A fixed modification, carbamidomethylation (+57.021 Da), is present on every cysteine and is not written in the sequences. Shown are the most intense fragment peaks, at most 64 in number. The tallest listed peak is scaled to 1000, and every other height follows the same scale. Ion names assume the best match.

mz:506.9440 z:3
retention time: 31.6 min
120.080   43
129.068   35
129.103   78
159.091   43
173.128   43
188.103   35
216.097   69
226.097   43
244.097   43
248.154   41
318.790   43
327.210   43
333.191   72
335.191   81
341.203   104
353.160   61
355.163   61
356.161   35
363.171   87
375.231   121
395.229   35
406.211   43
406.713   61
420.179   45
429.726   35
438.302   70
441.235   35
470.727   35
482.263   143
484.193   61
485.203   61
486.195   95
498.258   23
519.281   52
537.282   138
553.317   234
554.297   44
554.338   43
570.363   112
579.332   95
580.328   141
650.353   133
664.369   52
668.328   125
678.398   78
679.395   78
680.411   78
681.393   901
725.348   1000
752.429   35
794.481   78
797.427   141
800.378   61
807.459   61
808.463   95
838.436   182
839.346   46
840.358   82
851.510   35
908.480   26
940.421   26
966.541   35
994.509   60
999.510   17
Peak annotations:
mz,ion
335.191,y3 +STK
482.263,y4 +F
668.328,y6 +DA
725.348,y7 +G
363.171,y7 2+
838.436,y8 +L
438.302,b4
681.393,b6 +DQ
341.203,b6 2+
794.481,b7 +L
851.510,b8 +G
966.541,b9 +D
519.281,b10 2+ +A
129.103,y1-H2O
664.369,b6-NH3
120.080,imm(F)
Best match: KPLVDQLGDAFSTK 99%
Modified residues: none
Formula: C68H111N17O22
Monoisotopic mass: 1517.8090 Da
Precursor mass error: +0.8 ppm
Bonds covered: 7 of 13
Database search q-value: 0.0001
Protein's organism: Actinidia chinensis

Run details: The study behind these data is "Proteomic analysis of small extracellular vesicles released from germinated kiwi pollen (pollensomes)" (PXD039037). The sample was prepared from Actinidia chinensis. EVs pelleted by ultracentrifugation (100000 g) from germination medium, lysed in RIPA, S-trap trypsin digestion, RP-HPLC (C18 microflow) on TripleTOF 6600+, data-dependent acquisition (Top 30). Conditions of this sample: material: extracellular vesicles from pollen; treatment: germinated pollen; medium: germination medium (10% sucrose, boric acid, calcium nitrate). The digest was prepared with trypsin. Tandem mass spectra were obtained on TripleTOF 6600.